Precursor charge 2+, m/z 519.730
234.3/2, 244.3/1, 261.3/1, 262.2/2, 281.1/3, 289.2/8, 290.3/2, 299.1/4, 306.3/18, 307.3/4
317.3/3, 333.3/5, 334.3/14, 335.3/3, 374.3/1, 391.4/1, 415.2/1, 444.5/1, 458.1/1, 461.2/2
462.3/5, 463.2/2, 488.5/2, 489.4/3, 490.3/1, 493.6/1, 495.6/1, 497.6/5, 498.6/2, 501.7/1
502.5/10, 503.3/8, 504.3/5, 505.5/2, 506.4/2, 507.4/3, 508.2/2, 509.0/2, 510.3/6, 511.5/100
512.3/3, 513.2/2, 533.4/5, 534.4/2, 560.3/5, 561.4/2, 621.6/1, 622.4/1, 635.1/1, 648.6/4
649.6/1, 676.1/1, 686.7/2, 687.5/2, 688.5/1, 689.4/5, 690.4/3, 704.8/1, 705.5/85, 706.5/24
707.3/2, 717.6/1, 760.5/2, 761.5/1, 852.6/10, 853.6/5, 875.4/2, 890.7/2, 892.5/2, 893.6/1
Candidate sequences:
1. WFGDAEADK, probability 0.99
Mods: none | Formula: C47H63N11O16 | Theoretical neutral mass: 1037.4454 Da | Bond coverage: 6 of 8 | Observed mass: 1037.445 Da
Interpreted peaks:
705.5  y7
706.5  b6
306.3  a2
334.3  b2
852.6  y8
533.4  y5
462.3  y4
853.6  y8 iso1
333.3  y3
707.3  b6 iso1
892.5  b8
534.4  y5 iso1
463.2  y4 iso1
893.6  b8 iso1

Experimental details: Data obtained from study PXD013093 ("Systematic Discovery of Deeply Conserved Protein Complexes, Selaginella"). The sample material stems from Selaginella moellendorffii. Protease used: trypsin. Instrument | Orbitrap Fusion Lumos. Fragment tolerance: 0.5 m/z.